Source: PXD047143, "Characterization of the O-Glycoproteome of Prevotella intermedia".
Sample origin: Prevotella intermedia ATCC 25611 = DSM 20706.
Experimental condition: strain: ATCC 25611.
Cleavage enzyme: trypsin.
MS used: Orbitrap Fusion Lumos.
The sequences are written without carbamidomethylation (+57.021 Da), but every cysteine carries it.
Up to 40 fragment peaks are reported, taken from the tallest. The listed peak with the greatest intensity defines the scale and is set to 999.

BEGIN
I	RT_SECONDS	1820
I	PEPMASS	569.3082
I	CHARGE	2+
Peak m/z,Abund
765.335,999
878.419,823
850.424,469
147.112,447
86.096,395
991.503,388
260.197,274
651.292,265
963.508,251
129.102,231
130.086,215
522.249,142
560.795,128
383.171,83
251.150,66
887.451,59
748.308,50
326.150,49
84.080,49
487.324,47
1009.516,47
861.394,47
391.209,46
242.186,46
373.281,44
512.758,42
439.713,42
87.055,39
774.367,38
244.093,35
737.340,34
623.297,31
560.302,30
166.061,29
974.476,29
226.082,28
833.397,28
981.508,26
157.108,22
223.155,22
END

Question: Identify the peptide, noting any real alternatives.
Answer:
1. RAYMENLLK, probability 99%

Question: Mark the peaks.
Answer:
147.112 y(1)
260.197 y(2)
373.281 y(3)
487.324 y(4)
981.508 y(8)
391.209 b(3)
522.249 b(4)
651.292 b(5)
326.150 b(5)++
765.335 b(6)
383.171 b(6)++
878.419 b(7)
439.713 b(7)++
991.503 b(8)
129.102 y(1)-H2O
130.086 y(1)-NH3
242.186 y(2)-H2O
748.308 b(6)-NH3
861.394 b(7)-NH3
974.476 b(8)-NH3
623.297 a(5)
737.340 a(6)
850.424 a(7)
963.508 a(8)
560.302 precursor-H2O++
560.795 precursor-NH3++
226.082 internal-EN-H2O
244.093 internal-EN
84.080 Imm-K-NH3
86.096 Imm-L/I
87.055 Imm-N